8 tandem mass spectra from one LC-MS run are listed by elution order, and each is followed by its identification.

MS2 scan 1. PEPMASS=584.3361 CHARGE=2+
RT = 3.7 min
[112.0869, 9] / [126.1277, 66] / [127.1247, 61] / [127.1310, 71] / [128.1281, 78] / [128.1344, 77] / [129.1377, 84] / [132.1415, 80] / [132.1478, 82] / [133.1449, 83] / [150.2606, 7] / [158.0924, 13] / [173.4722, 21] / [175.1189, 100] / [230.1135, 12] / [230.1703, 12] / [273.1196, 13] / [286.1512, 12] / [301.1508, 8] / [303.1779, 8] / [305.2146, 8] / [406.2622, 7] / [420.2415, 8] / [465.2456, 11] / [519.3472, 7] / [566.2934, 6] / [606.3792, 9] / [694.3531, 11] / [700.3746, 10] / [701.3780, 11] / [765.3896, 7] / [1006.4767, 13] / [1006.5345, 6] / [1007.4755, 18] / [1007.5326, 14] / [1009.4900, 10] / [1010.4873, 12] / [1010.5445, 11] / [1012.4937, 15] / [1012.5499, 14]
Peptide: [iTRAQ8plex]-TISASTQR
Chance of being right: 90%
Chemical formula: C41[13C]7H86N15[15N]O17; Precursor mass error: +1.2 ppm; Intensity explained: 16%; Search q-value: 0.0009
Fragment ions:
[112.0869, 9] <R-NH3 immonium> / [126.1277, 66] <?> / [127.1247, 61] <?> / [127.1310, 71] <?> / [128.1281, 78] <?> / [128.1344, 77] <?> / [129.1377, 84] <?> / [132.1415, 80] <?> / [132.1478, 82] <?> / [133.1449, 83] <?> / [150.2606, 7] <?> / [158.0924, 13] <y1-NH3> / [173.4722, 21] <?> / [175.1189, 100] <y1> / [230.1135, 12] <?> / [230.1703, 12] <?> / [273.1196, 13] <?> / [286.1512, 12] <y2-NH3> / [301.1508, 8] <?> / [303.1779, 8] <y2> / [305.2146, 8] <tag ion> / [406.2622, 7] <b1> / [420.2415, 8] <?> / [465.2456, 11] <?> / [519.3472, 7] <b2> / [566.2934, 6] <?> / [606.3792, 9] <b3> / [694.3531, 11] <?> / [700.3746, 10] <?> / [701.3780, 11] <?> / [765.3896, 7] <?> / [1006.4767, 13] <?> / [1006.5345, 6] <?> / [1007.4755, 18] <?> / [1007.5326, 14] <?> / [1009.4900, 10] <?> / [1010.4873, 12] <?> / [1010.5445, 11] <?> / [1012.4937, 15] <?> / [1012.5499, 14] <?>

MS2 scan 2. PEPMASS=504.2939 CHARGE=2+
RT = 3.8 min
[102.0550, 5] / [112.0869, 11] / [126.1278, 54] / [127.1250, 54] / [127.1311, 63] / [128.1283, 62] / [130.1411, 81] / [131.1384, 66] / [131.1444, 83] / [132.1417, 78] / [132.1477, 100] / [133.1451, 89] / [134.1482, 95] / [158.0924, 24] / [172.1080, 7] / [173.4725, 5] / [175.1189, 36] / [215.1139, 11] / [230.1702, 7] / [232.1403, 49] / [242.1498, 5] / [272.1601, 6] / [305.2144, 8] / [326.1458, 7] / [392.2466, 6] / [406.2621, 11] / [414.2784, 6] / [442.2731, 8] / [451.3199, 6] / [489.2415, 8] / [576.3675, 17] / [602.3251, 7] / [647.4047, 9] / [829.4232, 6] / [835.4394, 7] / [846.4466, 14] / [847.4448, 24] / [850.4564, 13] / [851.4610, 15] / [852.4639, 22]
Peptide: [iTRAQ8plex]-TLGAEGR
Chance of being right: 90%
Chemical formula: C35[13C]7H74N13[15N]O14; Precursor mass error: +1.8 ppm; Intensity explained: 17%; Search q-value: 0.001
Fragment ions:
[102.0550, 5] <E immonium> / [112.0869, 11] <R-NH3 immonium> / [126.1278, 54] <?> / [127.1250, 54] <?> / [127.1311, 63] <?> / [128.1283, 62] <?> / [130.1411, 81] <?> / [131.1384, 66] <?> / [131.1444, 83] <?> / [132.1417, 78] <?> / [132.1477, 100] <?> / [133.1451, 89] <?> / [134.1482, 95] <?> / [158.0924, 24] <y1-NH3> / [172.1080, 7] <?> / [173.4725, 5] <?> / [175.1189, 36] <y1> / [215.1139, 11] <y2-NH3> / [230.1702, 7] <?> / [232.1403, 49] <y2> / [242.1498, 5] <?> / [272.1601, 6] <?> / [305.2144, 8] <tag ion> / [326.1458, 7] <?> / [392.2466, 6] <?> / [406.2621, 11] <b1> / [414.2784, 6] <?> / [442.2731, 8] <?> / [451.3199, 6] <?> / [489.2415, 8] <y5> / [576.3675, 17] <b3> / [602.3251, 7] <y6> / [647.4047, 9] <b4> / [829.4232, 6] <?> / [835.4394, 7] <?> / [846.4466, 14] <?> / [847.4448, 24] <?> / [850.4564, 13] <?> / [851.4610, 15] <?> / [852.4639, 22] <?>

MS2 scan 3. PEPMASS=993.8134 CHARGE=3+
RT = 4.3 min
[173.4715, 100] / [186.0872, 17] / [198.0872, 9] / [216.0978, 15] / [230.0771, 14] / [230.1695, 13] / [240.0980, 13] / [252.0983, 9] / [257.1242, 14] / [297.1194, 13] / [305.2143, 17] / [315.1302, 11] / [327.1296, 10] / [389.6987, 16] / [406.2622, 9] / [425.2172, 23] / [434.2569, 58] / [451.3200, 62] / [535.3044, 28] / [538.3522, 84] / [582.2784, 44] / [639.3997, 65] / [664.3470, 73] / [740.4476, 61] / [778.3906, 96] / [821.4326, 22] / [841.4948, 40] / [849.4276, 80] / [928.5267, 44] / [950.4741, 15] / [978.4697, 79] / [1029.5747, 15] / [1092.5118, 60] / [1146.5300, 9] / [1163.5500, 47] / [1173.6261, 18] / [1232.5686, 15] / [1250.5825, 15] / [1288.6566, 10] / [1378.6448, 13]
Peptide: [iTRAQ8plex]-ETENAENASQQANDGSTSTTTSK[iTRAQ8plex]
Chance of being right: 99%
Chemical formula: C104[13C]14H195N35[15N]2O52; Precursor mass error: +0.7 ppm; Intensity explained: 83%; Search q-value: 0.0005
Fragment ions:
[173.4715, 100] <?> / [186.0872, 17] <NA internal> / [198.0872, 9] <SQ-H2O internal> / [216.0978, 15] <SQ internal> / [230.0771, 14] <ND internal> / [230.1695, 13] <?> / [240.0980, 13] <?> / [252.0983, 9] <?> / [257.1242, 14] <QQ internal> / [297.1194, 13] <ENA-H2O internal> / [305.2143, 17] <tag ion> / [315.1302, 11] <ENA internal> / [327.1296, 10] <?> / [389.6987, 16] <?> / [406.2622, 9] <a1> / [425.2172, 23] <?> / [434.2569, 58] <b1> / [451.3200, 62] <y1> / [535.3044, 28] <b2> / [538.3522, 84] <y2> / [582.2784, 44] <?> / [639.3997, 65] <y3> / [664.3470, 73] <b3> / [740.4476, 61] <y4> / [778.3906, 96] <b4> / [821.4326, 22] <a5> / [841.4948, 40] <y5> / [849.4276, 80] <b5> / [928.5267, 44] <y6> / [950.4741, 15] <a6> / [978.4697, 79] <b6> / [1029.5747, 15] <y7> / [1092.5118, 60] <b7> / [1146.5300, 9] <b8-NH3> / [1163.5500, 47] <b8> / [1173.6261, 18] <y9> / [1232.5686, 15] <b9-H2O> / [1250.5825, 15] <b9> / [1288.6566, 10] <y10> / [1378.6448, 13] <b10>

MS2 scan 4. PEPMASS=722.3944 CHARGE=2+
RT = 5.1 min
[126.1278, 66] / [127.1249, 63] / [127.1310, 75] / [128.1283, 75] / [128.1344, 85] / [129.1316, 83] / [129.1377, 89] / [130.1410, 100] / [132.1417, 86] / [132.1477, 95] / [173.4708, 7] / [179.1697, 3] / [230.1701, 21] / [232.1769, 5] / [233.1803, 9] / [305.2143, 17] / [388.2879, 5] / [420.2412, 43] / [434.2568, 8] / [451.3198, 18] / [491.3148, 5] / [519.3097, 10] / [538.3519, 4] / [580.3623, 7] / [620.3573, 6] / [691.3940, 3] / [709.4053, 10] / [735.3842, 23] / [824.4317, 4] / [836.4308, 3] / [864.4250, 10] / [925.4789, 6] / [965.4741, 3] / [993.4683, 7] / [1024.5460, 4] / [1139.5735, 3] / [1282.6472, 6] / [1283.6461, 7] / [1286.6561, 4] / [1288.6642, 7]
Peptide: [iTRAQ8plex]-DVTDEEK[iTRAQ8plex]
Chance of being right: 90%
Chemical formula: C47[13C]14H102N14[15N]2O23; Precursor mass error: +2.0 ppm; Intensity explained: 17%; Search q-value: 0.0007
Fragment ions:
[126.1278, 66] <?> / [127.1249, 63] <?> / [127.1310, 75] <?> / [128.1283, 75] <?> / [128.1344, 85] <?> / [129.1316, 83] <?> / [129.1377, 89] <?> / [130.1410, 100] <?> / [132.1417, 86] <?> / [132.1477, 95] <?> / [173.4708, 7] <?> / [179.1697, 3] <?> / [230.1701, 21] <?> / [232.1769, 5] <?> / [233.1803, 9] <?> / [305.2143, 17] <tag ion> / [388.2879, 5] <?> / [420.2412, 43] <b1> / [434.2568, 8] <?> / [451.3198, 18] <y1> / [491.3148, 5] <a2> / [519.3097, 10] <b2> / [538.3519, 4] <?> / [580.3623, 7] <y2> / [620.3573, 6] <b3> / [691.3940, 3] <y3-H2O> / [709.4053, 10] <y3> / [735.3842, 23] <b4> / [824.4317, 4] <y4> / [836.4308, 3] <a5> / [864.4250, 10] <b5> / [925.4789, 6] <y5> / [965.4741, 3] <a6> / [993.4683, 7] <b6> / [1024.5460, 4] <y6> / [1139.5735, 3] <?> / [1282.6472, 6] <?> / [1283.6461, 7] <?> / [1286.6561, 4] <?> / [1288.6642, 7] <?>

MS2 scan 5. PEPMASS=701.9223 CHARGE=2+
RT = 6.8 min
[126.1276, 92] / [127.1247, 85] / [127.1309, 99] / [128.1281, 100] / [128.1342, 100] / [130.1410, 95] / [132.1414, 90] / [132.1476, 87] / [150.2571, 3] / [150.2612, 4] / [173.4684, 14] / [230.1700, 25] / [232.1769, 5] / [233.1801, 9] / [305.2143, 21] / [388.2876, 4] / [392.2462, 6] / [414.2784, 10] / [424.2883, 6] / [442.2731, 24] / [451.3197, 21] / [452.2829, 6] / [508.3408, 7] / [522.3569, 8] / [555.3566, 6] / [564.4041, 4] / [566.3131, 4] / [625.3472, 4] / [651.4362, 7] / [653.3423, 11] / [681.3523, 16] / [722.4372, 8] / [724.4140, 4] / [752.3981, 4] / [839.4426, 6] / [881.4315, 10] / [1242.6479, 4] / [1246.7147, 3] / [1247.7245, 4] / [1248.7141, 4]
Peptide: [iTRAQ8plex]-SSSSVSLK[iTRAQ8plex]
Chance of being right: 90%
Chemical formula: C46[13C]14H107N15[15N]2O20; Precursor mass error: +0.8 ppm; Intensity explained: 8%; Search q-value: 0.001
Fragment ions:
[126.1276, 92] <?> / [127.1247, 85] <?> / [127.1309, 99] <?> / [128.1281, 100] <?> / [128.1342, 100] <?> / [130.1410, 95] <?> / [132.1414, 90] <?> / [132.1476, 87] <?> / [150.2571, 3] <?> / [150.2612, 4] <?> / [173.4684, 14] <?> / [230.1700, 25] <?> / [232.1769, 5] <?> / [233.1801, 9] <?> / [305.2143, 21] <tag ion> / [388.2876, 4] <?> / [392.2462, 6] <b1> / [414.2784, 10] <?> / [424.2883, 6] <?> / [442.2731, 24] <?> / [451.3197, 21] <y1> / [452.2829, 6] <?> / [508.3408, 7] <?> / [522.3569, 8] <?> / [555.3566, 6] <?> / [564.4041, 4] <y2> / [566.3131, 4] <b3> / [625.3472, 4] <a4> / [651.4362, 7] <y3> / [653.3423, 11] <b4> / [681.3523, 16] <?> / [722.4372, 8] <?> / [724.4140, 4] <?> / [752.3981, 4] <?> / [839.4426, 6] <b6> / [881.4315, 10] <?> / [1242.6479, 4] <?> / [1246.7147, 3] <?> / [1247.7245, 4] <?> / [1248.7141, 4] <?>

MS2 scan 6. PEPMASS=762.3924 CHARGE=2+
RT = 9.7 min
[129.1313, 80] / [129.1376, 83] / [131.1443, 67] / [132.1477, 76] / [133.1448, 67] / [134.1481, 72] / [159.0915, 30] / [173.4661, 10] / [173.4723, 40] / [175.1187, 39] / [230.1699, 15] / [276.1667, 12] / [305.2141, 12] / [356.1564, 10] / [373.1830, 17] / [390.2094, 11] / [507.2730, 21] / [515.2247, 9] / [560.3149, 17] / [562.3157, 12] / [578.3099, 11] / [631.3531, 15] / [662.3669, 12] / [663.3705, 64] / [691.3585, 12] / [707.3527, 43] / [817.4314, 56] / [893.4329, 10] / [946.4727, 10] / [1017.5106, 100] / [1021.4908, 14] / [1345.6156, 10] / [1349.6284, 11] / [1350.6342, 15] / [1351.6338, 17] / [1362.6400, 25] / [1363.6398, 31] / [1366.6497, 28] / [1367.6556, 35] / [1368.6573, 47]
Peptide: [iTRAQ8plex]-SDAEWAGINTR
Chance of being right: 99%
Chemical formula: C58[13C]7H102N19[15N]O22; Precursor mass error: +1.3 ppm; Intensity explained: 33%; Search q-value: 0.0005
Fragment ions:
[129.1313, 80] <?> / [129.1376, 83] <?> / [131.1443, 67] <?> / [132.1477, 76] <?> / [133.1448, 67] <?> / [134.1481, 72] <?> / [159.0915, 30] <W immonium> / [173.4661, 10] <?> / [173.4723, 40] <?> / [175.1187, 39] <y1> / [230.1699, 15] <?> / [276.1667, 12] <y2> / [305.2141, 12] <tag ion> / [356.1564, 10] <?> / [373.1830, 17] <y3-NH3> / [390.2094, 11] <y3> / [507.2730, 21] <b2> / [515.2247, 9] <?> / [560.3149, 17] <y5> / [562.3157, 12] <?> / [578.3099, 11] <b3> / [631.3531, 15] <y6> / [662.3669, 12] <?> / [663.3705, 64] <?> / [691.3585, 12] <?> / [707.3527, 43] <b4> / [817.4314, 56] <y7> / [893.4329, 10] <b5> / [946.4727, 10] <y8> / [1017.5106, 100] <y9> / [1021.4908, 14] <b7> / [1345.6156, 10] <?> / [1349.6284, 11] <?> / [1350.6342, 15] <?> / [1351.6338, 17] <?> / [1362.6400, 25] <?> / [1363.6398, 31] <?> / [1366.6497, 28] <?> / [1367.6556, 35] <?> / [1368.6573, 47] <?>

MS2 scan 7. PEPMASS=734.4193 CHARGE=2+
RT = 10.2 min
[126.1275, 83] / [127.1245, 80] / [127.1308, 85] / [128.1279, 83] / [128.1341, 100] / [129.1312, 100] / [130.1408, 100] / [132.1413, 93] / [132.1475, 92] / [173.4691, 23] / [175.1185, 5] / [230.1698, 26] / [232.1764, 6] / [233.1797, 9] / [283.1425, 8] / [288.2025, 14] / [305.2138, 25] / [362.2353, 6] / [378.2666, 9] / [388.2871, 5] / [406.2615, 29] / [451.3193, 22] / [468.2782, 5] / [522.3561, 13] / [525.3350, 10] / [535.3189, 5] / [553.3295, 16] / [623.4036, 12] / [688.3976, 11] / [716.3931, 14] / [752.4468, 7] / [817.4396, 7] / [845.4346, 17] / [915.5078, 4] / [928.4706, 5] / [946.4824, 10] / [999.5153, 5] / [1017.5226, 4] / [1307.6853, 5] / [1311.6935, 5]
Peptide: [iTRAQ8plex]-TFYETAK[iTRAQ8plex]
Chance of being right: 99%
Chemical formula: C54[13C]14H106N14[15N]2O19; Precursor mass error: +0.7 ppm; Intensity explained: 19%; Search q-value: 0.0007
Fragment ions:
[126.1275, 83] <?> / [127.1245, 80] <?> / [127.1308, 85] <?> / [128.1279, 83] <?> / [128.1341, 100] <?> / [129.1312, 100] <?> / [130.1408, 100] <?> / [132.1413, 93] <?> / [132.1475, 92] <?> / [173.4691, 23] <?> / [175.1185, 5] <?> / [230.1698, 26] <?> / [232.1764, 6] <?> / [233.1797, 9] <?> / [283.1425, 8] <?> / [288.2025, 14] <?> / [305.2138, 25] <tag ion> / [362.2353, 6] <?> / [378.2666, 9] <a1> / [388.2871, 5] <?> / [406.2615, 29] <b1> / [451.3193, 22] <y1> / [468.2782, 5] <?> / [522.3561, 13] <y2> / [525.3350, 10] <a2> / [535.3189, 5] <b2-H2O> / [553.3295, 16] <b2> / [623.4036, 12] <y3> / [688.3976, 11] <a3> / [716.3931, 14] <b3> / [752.4468, 7] <y4> / [817.4396, 7] <a4> / [845.4346, 17] <b4> / [915.5078, 4] <y5> / [928.4706, 5] <b5-H2O> / [946.4824, 10] <b5> / [999.5153, 5] <b6-H2O> / [1017.5226, 4] <b6> / [1307.6853, 5] <?> / [1311.6935, 5] <?>

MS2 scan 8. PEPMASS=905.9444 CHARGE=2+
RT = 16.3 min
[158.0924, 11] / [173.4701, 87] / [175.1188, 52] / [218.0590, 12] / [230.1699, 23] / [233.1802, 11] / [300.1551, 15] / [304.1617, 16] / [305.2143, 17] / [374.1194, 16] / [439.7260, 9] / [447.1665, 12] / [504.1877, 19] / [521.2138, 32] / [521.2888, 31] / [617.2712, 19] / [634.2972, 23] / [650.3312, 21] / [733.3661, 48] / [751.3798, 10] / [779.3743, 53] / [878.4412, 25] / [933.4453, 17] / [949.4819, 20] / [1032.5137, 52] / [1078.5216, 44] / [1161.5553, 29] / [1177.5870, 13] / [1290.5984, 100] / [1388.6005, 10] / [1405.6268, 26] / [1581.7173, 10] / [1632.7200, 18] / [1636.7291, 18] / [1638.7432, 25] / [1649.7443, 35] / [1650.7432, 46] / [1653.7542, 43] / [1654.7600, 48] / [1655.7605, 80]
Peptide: [iTRAQ8plex]-TDEEVAEVIGC[Carbamidomethyl]ER
Chance of being right: 99%
Chemical formula: C67[13C]7H123N20[15N]O29S; Precursor mass error: +1.2 ppm; Intensity explained: 62%; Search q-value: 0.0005
Fragment ions:
[158.0924, 11] <y1-NH3> / [173.4701, 87] <?> / [175.1188, 52] <y1> / [218.0590, 12] <GC[Carbamidomethyl] internal> / [230.1699, 23] <?> / [233.1802, 11] <?> / [300.1551, 15] <EVA internal> / [304.1617, 16] <y2> / [305.2143, 17] <tag ion> / [374.1194, 16] <DEE internal> / [439.7260, 9] <?> / [447.1665, 12] <y3-NH3> / [504.1877, 19] <y4-NH3> / [521.2138, 32] <y4> / [521.2888, 31] <b2> / [617.2712, 19] <y5-NH3> / [634.2972, 23] <y5> / [650.3312, 21] <b3> / [733.3661, 48] <y6> / [751.3798, 10] <a4> / [779.3743, 53] <b4> / [878.4412, 25] <b5> / [933.4453, 17] <y8> / [949.4819, 20] <b6> / [1032.5137, 52] <y9> / [1078.5216, 44] <b7> / [1161.5553, 29] <y10> / [1177.5870, 13] <b8> / [1290.5984, 100] <y11> / [1388.6005, 10] <y12-NH3> / [1405.6268, 26] <y12> / [1581.7173, 10] <?> / [1632.7200, 18] <?> / [1636.7291, 18] <?> / [1638.7432, 25] <?> / [1649.7443, 35] <?> / [1650.7432, 46] <?> / [1653.7542, 43] <?> / [1654.7600, 48] <?> / [1655.7605, 80] <?>

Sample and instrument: Taxonomy: Saccharomyces cerevisiae. The study presents a quality control platform for isobaric-tag (TMTpro) quantification built on a Triple Knock-Out yeast digest standard, in which knockout channels reveal ratio compression from ion interference. Labelled standard digests are acquired with different acquisition methods to compare interference and instrument performance. Yeast digests labelled with TMTpro following the SL-TMT protocol; analysed on Orbitrap Fusion/Fusion Lumos by real-time search SPS-MS3 or high-resolution MS2. The peptides result from digestion with trypsin. The spectra were recorded with HCD fragmentation.